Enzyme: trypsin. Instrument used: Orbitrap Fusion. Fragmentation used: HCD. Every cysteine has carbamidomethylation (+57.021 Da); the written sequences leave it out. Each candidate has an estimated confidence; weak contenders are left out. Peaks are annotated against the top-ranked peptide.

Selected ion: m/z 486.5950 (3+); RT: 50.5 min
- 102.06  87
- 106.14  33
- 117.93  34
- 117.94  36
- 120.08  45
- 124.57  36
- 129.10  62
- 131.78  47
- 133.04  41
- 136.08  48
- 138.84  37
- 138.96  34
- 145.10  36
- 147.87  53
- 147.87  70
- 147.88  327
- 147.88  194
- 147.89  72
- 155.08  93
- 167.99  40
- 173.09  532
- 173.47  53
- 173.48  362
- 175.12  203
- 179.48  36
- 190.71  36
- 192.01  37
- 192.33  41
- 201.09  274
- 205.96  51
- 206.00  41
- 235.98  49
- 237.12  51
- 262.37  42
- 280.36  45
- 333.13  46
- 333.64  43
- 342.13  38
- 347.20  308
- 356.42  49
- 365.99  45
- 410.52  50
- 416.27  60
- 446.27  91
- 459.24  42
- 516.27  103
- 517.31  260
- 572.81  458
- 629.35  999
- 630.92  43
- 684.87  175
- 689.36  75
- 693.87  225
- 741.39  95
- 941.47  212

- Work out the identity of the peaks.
  175.12 is y1 +R; 347.20 is y3 +AT; 446.27 is y4 +V; 517.31 is y5 +A; 689.36 is y7 +GD; 516.27 is y10(2+) +RGE; 572.81 is y11(2+) +I; 629.35 is y12(2+) +I; 693.87 is y13(2+) +E; 201.09 is b2 +AE; 941.47 is b9; 684.87 is y13-H2O(2+); 173.09 is a2; 102.06 is immonium E

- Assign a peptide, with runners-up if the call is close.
  AEIIRGEGDAVATR, probability 0.99

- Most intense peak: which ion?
  m/z 629.35 is identified as y12(2+), representing the last 12 residues (IIRGEGDAVATR), charge 2+.

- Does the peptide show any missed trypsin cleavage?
  Missed cleavage count: 1; located after R5.